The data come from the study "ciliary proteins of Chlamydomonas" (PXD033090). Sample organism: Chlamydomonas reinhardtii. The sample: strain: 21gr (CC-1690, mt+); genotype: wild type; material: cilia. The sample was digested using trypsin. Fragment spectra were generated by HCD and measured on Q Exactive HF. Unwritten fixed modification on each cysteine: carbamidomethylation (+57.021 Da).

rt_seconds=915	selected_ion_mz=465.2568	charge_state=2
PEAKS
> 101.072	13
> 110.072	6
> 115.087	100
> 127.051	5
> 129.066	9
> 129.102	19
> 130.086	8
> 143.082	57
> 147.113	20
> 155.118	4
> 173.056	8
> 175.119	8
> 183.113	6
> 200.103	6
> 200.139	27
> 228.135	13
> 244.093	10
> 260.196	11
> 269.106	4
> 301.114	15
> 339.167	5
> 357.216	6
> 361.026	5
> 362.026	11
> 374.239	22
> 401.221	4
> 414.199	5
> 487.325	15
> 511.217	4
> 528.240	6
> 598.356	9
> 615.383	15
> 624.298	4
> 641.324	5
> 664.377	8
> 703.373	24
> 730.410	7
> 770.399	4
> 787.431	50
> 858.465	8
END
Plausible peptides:
- AAGDQLNIK, 0.99
Formula: C39H68N12O14
Monoisotopic mass: 928.4978 Da
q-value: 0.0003
Residues the ladder does not order: none
Identified fragments: immonium Q at 101.072 | a2 at 115.087 | int. AG at 129.066 | y1-H2O at 129.102 | y1-NH3 at 130.086 | b2 at 143.082 | y1 at 147.113 | int. GD at 173.056 | b3 at 200.103 | int. LN-CO at 200.139 | int. LN at 228.135 | int. DQ at 244.093 | y2 at 260.196 | int. GDQ at 301.114 | y3-NH3 at 357.216 | y3 at 374.239 | int. GDQL at 414.199 | y4 at 487.325 | y5-NH3 at 598.356 | y5 at 615.383 | y6 at 730.410 | y7-NH3 at 770.399 | y7 at 787.431 | y8 at 858.465